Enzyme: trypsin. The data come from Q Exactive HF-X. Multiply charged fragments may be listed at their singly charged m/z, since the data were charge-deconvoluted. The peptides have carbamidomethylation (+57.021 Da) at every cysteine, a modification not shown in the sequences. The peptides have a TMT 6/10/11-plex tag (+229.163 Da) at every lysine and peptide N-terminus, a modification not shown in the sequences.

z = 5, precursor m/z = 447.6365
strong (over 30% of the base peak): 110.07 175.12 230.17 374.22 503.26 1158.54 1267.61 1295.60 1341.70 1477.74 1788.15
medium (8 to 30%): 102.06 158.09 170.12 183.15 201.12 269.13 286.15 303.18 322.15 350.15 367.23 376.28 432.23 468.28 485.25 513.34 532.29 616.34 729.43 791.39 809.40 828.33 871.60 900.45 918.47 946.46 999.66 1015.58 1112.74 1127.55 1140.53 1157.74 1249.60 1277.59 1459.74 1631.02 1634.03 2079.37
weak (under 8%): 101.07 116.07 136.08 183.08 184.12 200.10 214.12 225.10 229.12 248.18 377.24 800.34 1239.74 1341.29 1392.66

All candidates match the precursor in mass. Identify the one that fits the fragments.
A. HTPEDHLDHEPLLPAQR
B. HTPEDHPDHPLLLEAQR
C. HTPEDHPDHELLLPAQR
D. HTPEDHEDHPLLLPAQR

Answer B: HTPEDHPDHPLLLEAQR.

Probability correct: 99%
Labelled peaks:
175.12: y1
303.18: y2
374.22: y3
503.26: y4
616.34: y5
729.43: y6
367.23: b1
184.12: b1^2
468.28: b2
809.40: b5
946.46: b6
1158.54: b8
1295.60: b9
1392.66: b10
158.09: y1-NH3
286.15: y2-NH3
485.25: y4-H2O
791.39: b5-H2O
1140.53: b8-H2O
1277.59: b9-H2O
918.47: a6
1267.61: a9
200.10: AQ internal
350.15: DHP internal
101.07: Imm-Q
102.06: Imm-E
110.07: Imm-H
230.17: cleaved tag